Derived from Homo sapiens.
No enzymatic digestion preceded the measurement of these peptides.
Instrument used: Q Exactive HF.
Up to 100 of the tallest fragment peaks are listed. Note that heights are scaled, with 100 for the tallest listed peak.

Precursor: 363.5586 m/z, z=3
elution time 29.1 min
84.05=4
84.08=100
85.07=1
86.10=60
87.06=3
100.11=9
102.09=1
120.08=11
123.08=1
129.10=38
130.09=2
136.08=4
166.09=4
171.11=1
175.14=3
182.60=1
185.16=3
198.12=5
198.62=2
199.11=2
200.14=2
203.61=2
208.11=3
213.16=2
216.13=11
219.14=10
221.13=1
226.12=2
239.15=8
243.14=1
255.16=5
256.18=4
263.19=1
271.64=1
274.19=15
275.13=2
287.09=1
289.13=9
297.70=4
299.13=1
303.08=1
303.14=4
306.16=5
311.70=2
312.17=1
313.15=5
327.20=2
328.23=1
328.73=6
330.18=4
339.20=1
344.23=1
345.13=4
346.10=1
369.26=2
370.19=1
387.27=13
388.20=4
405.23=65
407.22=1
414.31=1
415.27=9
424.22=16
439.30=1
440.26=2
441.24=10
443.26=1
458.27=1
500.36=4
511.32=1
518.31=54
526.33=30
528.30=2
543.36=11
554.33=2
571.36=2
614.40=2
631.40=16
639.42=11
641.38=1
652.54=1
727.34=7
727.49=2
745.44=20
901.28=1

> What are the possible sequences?
KSKNILVRM
P(correct): 99%
Also possible: none

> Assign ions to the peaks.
[(84.08, "imm(K-17)"), (405.23, "y3"), (86.10, "imm(L/I)"), (518.31, "y4"), (745.44, "y6"), (631.40, "y5"), (216.13, "b2"), (543.36, "a5"), (441.24, "b4-17"), (289.13, "y2-17"), (198.12, "b2-18"), (306.16, "y2"), (330.18, "int SKN"), (388.20, "y3-17"), (256.18, "int VR"), (87.06, "imm(N)"), (185.16, "int LV-28"), (554.33, "b5-17"), (571.36, "b5"), (369.26, "int LVR"), (327.20, "b3-17"), (440.26, "b4-18"), (213.16, "int LV"), (199.11, "b2-17"), (443.26, "int SKNI"), (221.13, "b4-17^2"), (312.17, "int SKN-18"), (243.14, "int KN"), (458.27, "b4"), (344.23, "b3")]

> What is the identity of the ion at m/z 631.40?
The peak at m/z 631.40 comes from y5, that is, the last 5 residues (ILVRM), charge 1+.

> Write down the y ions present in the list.
y2, y3, y4, y5 and y6.

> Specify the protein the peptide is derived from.
Large ribosomal subunit protein bL33m (MRPL33, O75394), residues 12 to 20.

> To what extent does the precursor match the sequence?
Theoretical m/z = 363.5585, thus error = +0.4 ppm.